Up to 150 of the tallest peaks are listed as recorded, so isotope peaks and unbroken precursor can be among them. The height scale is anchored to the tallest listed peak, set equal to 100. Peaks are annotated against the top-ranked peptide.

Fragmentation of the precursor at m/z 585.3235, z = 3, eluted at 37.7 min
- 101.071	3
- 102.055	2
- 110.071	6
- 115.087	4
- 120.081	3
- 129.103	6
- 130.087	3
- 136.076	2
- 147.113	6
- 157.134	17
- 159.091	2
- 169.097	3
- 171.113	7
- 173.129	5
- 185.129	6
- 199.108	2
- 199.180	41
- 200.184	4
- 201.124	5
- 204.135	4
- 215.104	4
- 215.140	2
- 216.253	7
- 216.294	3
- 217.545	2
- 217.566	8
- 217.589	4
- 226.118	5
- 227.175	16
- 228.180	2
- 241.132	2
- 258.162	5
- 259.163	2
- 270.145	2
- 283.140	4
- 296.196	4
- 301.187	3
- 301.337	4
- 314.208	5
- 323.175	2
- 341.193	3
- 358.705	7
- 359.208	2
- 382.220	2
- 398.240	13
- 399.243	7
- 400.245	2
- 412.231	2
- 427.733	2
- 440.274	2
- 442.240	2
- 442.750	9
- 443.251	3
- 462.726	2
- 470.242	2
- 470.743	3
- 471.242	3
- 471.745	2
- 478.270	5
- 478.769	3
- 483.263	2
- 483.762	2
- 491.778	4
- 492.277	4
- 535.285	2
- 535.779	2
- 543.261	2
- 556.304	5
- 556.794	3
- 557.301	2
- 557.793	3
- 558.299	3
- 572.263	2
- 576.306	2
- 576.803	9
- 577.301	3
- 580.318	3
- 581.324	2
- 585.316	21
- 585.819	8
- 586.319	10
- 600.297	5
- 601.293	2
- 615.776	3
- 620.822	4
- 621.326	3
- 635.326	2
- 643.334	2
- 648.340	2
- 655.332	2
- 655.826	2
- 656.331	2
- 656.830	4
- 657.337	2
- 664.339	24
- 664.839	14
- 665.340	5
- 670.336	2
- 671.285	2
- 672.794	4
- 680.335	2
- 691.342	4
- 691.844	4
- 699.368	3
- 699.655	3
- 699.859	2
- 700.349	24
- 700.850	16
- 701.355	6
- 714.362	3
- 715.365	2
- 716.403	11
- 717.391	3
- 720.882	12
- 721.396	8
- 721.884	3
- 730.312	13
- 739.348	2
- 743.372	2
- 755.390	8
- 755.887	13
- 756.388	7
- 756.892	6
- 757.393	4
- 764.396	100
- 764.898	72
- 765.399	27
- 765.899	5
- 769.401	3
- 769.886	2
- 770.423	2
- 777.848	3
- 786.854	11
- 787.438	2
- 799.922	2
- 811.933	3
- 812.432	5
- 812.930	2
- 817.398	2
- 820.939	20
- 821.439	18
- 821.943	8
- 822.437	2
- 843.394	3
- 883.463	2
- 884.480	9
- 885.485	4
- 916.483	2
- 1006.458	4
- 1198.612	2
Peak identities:
147.113: y1
440.274: y3
491.778: y8 2+
556.304: y9 2+
620.822: y10 2+
664.339: y11 2+
720.882: y12 2+
764.396: y13 2+
820.939: y14 2+
227.175: b2
314.208: b3
129.103: y1-H2O
130.087: y1-NH3
483.263: y8-NH3 2+
655.332: y11-H2O 2+
655.826: y11-NH3 2+
755.390: y13-H2O 2+
755.887: y13-NH3 2+
811.933: y14-H2O 2+
812.432: y14-NH3 2+
296.196: b3-H2O
199.180: a2
173.129: LS-CO internal
201.124: LS internal
102.055: immonium E
110.071: immonium H
200.184: a2 isotope
228.180: b2 isotope
483.762: y8-NH3 2+ isotope
492.277: y8 2+ isotope
621.326: y10 2+ isotope
656.331: y11-NH3 2+ isotope
656.830: y11-NH3 2+ 2nd isotope
664.839: y11 2+ isotope
665.340: y11 2+ 2nd isotope
756.388: y13-NH3 2+ isotope
756.892: y13-NH3 2+ 2nd isotope
757.393: y13-NH3 2+ 3rd isotope
764.898: y13 2+ isotope
765.399: y13 2+ 2nd isotope
765.899: y13 2+ 3rd isotope
812.930: y14-NH3 2+ isotope
821.439: y14 2+ isotope
821.943: y14 2+ 2nd isotope
Top candidate: ILSLSEEGSLERHRK (confidence 99%)
PTMs: none
Molecular formula: C74H128N24O25
Error: +0.2 ppm
Matched intensity: 52%
Cleavages seen: 9 of 14
Another precursor seems to contribute: TPPQRPPPQGGPGQPQGMQPPGK [z=4] - b2 199.108, y2 204.135, y3 301.187, y4 398.240, b5 580.318, y6 657.337, y7 714.362

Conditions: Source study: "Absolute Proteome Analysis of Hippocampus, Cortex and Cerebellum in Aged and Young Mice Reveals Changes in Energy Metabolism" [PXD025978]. This one is from Mus musculus. Experimental condition: strain: C57BL/10J; extract: SDS lysate, MED FASP LysC and trypsin digest. Protease for the digest: trypsin. The fragmentation method was HCD, and the measurements were made on Q Exactive HF.